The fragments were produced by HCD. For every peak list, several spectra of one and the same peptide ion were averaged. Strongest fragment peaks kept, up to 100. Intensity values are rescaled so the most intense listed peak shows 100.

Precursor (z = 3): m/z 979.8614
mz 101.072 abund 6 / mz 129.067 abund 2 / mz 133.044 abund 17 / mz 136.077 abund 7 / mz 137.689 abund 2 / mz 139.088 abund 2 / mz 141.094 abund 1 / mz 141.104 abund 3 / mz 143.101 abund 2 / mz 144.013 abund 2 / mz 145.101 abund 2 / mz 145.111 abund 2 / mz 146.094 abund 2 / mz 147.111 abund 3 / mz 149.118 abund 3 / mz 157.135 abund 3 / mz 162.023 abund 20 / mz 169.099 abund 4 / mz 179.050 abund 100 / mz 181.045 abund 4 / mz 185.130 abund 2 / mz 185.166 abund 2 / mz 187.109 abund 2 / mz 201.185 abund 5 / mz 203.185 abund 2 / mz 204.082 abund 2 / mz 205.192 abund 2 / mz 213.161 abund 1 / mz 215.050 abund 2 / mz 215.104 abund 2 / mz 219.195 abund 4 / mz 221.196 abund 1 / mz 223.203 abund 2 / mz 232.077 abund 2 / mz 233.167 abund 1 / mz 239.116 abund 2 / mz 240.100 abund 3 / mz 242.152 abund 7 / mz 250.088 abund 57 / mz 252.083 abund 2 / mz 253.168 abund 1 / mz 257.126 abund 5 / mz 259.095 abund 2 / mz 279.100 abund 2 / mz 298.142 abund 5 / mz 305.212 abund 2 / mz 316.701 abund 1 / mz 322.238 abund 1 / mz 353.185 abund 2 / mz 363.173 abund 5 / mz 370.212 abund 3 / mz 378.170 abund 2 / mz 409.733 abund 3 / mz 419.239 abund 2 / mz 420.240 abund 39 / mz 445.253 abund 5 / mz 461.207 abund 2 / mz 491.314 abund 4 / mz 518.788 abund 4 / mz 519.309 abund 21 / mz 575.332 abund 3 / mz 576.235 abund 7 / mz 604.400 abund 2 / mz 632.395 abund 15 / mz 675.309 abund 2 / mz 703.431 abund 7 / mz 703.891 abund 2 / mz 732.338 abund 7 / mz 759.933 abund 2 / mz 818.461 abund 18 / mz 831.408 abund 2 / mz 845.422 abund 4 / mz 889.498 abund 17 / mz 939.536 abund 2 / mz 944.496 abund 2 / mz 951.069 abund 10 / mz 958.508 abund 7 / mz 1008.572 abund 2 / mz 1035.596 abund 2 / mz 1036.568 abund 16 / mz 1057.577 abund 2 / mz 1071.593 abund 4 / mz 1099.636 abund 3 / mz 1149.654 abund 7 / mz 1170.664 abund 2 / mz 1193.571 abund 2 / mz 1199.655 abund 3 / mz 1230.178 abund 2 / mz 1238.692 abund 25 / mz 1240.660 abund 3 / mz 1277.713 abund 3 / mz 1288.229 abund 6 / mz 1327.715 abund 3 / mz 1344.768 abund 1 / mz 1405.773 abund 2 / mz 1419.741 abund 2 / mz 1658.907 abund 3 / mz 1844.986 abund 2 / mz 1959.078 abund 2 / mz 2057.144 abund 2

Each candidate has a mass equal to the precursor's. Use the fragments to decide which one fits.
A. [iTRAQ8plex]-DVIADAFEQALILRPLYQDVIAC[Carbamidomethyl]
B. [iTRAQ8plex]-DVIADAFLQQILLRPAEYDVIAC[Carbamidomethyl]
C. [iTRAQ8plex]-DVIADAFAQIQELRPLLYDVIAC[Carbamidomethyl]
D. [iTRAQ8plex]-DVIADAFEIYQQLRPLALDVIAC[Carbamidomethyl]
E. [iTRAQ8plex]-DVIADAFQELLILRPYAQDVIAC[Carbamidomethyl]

B
b and y ions that find a matching peak: 14 for A, 20 for B, 14 for C, 14 for D and 13 for E.

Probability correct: 99%
Peak labels:
- 179.050: y1
- 250.088: y2
- 363.173: y3
- 1193.571: y10
- 1419.741: y12
- 420.240: b1
- 519.309: b2
- 632.395: b3
- 703.431: b4
- 818.461: b5
- 889.498: b6
- 1036.568: b7
- 1149.654: b8
- 1277.713: b9
- 1405.773: b10
- 951.069: b14²⁺
- 1099.636: b17²⁺
- 1238.692: b19²⁺
- 1288.229: b20²⁺
- 1344.768: b21²⁺
- 232.077: y2-H2O
- 1230.178: b19-NH3²⁺
- 491.314: a2
- 604.400: a3
- 1008.572: a7
- 141.104: PA-CO internal
- 157.135: IA-CO internal
- 169.099: PA internal
- 185.130: IA internal
- 185.166: VI-CO internal
- 187.109: DV-CO internal
- 213.161: VI internal
- 215.104: DV internal
- 242.152: LQ internal
- 257.126: QQ internal
- 279.100: YD internal
- 298.142: PAE internal
- 370.212: LQQ internal
- 378.170: YDV internal
- 461.207: PAEY internal
- 576.235: PAEYD internal
- 675.309: PAEYDV internal
- 101.072: Q immonium
- 133.044: C(cam) immonium
- 136.077: Y immonium
- 305.212: cleaved tag